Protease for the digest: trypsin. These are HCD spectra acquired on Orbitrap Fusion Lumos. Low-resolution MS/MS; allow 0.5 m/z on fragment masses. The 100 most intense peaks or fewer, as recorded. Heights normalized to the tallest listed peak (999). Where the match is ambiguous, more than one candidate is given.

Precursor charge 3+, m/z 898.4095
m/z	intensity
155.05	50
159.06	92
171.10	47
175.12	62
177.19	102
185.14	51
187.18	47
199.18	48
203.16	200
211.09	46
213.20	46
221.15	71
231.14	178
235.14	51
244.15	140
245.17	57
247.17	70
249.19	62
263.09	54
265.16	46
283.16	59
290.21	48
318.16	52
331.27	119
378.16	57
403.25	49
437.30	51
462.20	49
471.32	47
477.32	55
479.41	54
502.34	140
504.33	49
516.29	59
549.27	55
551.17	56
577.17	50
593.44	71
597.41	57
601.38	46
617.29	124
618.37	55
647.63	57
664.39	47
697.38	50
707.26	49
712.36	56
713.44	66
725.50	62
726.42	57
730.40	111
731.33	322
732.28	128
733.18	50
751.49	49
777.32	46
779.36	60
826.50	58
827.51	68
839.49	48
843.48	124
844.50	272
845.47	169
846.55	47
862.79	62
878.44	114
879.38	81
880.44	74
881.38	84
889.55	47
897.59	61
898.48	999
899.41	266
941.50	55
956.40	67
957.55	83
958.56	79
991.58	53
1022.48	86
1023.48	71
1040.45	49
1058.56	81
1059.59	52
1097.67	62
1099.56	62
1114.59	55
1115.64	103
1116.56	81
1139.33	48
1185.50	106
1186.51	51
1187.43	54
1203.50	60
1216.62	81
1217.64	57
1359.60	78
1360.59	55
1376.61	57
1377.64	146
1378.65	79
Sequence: MVFTSSADGGSYIC[+58.0055]TGTLLNN[+0.9840]GNSPK (prob. 0.95)
PTMs: carboxymethylation on C14 and deamidation on N21
Calculated mass: 2692.1996 Da
Precursor mass error: +2.6 ppm
Explained intensity: 39%
Precursor neutral mass: 2692.207 Da
Peaks accounted for:
  731.33 y7
  844.50 y8
  203.16 a2
  231.14 b2
  845.47 y8 isotope
  1377.64 y13
  244.15 y2
  502.34 y5
  732.28 y7 isotope
  617.29 y6
  331.27 y3
  878.44 b9-18
  730.40 b14-18^2
  1185.50 b12-18
  1115.64 y11
  1022.48 b11-18
  957.55 y9
  1216.62 y12
  879.38 b9-18 isotope
  1116.56 y11 isotope
  1058.56 y10
  1378.65 y13 isotope
  1023.48 b11-18 isotope
  1203.50 b12
  378.16 b3
  1217.64 y12 isotope
  618.37 y6 isotope
  1059.59 y10 isotope
  1186.51 b12-18 isotope
  1040.45 b11